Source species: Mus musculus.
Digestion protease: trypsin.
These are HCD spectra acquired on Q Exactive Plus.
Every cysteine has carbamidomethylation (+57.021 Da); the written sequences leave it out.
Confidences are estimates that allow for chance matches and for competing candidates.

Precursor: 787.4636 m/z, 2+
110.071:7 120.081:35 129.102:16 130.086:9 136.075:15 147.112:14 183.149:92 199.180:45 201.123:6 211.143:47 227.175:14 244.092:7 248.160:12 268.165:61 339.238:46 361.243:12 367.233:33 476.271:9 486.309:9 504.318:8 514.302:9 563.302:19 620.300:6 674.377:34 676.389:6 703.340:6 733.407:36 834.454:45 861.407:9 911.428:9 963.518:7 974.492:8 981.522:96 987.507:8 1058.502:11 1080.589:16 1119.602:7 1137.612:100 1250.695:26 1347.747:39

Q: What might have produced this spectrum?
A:
* LIPLGVFTGLSN[Deamidated]LTK - 99%

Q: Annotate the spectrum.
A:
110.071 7 ?
120.081 35 immonium F
129.102 16 y1-H2O
130.086 9 y1-NH3
136.075 15 ?
147.112 14 y1
183.149 92 IP-CO internal
199.180 45 a2
201.123 6 LS internal
211.143 47 IP internal
227.175 14 b2
244.092 7 ?
248.160 12 y2
268.165 61 PLG internal
339.238 46 ?
361.243 12 y3
367.233 33 PLGV internal
476.271 9 y4
486.309 9 ?
504.318 8 ?
514.302 9 PLGVF internal
563.302 19 y5
620.300 6 ?
674.377 34 y13²⁺
676.389 6 y6
703.340 6 ?
733.407 36 y7
834.454 45 y8
861.407 9 ?
911.428 9 ?
963.518 7 y9-H2O
974.492 8 ?
981.522 96 y9
987.507 8 ?
1058.502 11 ?
1080.589 16 y10
1119.602 7 y11-H2O
1137.612 100 y11
1250.695 26 y12
1347.747 39 y13

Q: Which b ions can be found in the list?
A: b2.

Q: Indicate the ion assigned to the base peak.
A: What appears at m/z 1137.612 is y11, namely the last 11 residues (GVFTGLSNLTK), charge 1+.